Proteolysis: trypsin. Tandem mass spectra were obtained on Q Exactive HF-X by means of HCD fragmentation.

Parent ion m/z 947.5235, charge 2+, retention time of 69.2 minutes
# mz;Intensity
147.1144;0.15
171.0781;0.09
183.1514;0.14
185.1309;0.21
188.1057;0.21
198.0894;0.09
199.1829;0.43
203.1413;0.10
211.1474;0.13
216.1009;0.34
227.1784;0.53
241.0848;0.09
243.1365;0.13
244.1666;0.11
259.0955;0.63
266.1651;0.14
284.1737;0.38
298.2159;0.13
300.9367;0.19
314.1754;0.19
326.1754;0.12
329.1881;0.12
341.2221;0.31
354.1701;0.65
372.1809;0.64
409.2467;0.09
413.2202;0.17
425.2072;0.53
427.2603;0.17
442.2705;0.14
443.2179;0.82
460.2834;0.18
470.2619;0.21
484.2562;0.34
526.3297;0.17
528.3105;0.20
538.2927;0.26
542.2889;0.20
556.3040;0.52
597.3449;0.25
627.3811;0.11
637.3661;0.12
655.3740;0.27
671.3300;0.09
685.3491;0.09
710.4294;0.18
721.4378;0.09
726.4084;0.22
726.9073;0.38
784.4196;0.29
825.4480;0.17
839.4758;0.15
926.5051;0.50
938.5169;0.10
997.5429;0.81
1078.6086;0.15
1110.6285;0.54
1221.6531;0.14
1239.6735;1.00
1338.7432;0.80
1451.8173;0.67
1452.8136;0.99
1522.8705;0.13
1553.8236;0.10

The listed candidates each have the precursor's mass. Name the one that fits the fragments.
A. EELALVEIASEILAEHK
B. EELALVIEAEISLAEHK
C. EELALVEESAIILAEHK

Chosen: A (EELALVEIASEILAEHK). Count of matched b and y ions: 21 for A, 17 for B and 18 for C.

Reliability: very strong
Identified fragments: {"y1": 147.1144, "y2": 284.1737, "y3": 413.2202, "y4": 484.2562, "y5": 597.3449, "y6": 710.4294, "y7": 839.4758, "y8": 926.5051, "y9": 997.5429, "y10": 1110.6285, "y11": 1239.6735, "y12": 1338.7432, "y13": 1451.8173, "y13++": 726.4084, "y14": 1522.8705, "b2": 259.0955, "b3": 372.1809, "b4": 443.2179, "b5": 556.3040, "b6": 655.3740, "b7": 784.4196, "y2-H2O": 266.1651, "y11-H2O": 1221.6531, "b2-H2O": 241.0848, "b3-H2O": 354.1701, "b4-H2O": 425.2072, "b5-H2O": 538.2927, "b6-H2O": 637.3661, "a5": 528.3105, "a6": 627.3811, "precursor-H2O++": 938.5169, "internal-LA": 185.1309, "internal-IL-CO": 199.1829, "internal-IL": 227.1784, "internal-EL": 243.1365, "internal-LAL": 298.2159, "internal-ELA": 314.1754, "internal-ELAL": 427.2603, "y13++ isotope": 726.9073, "y13 isotope": 1452.8136}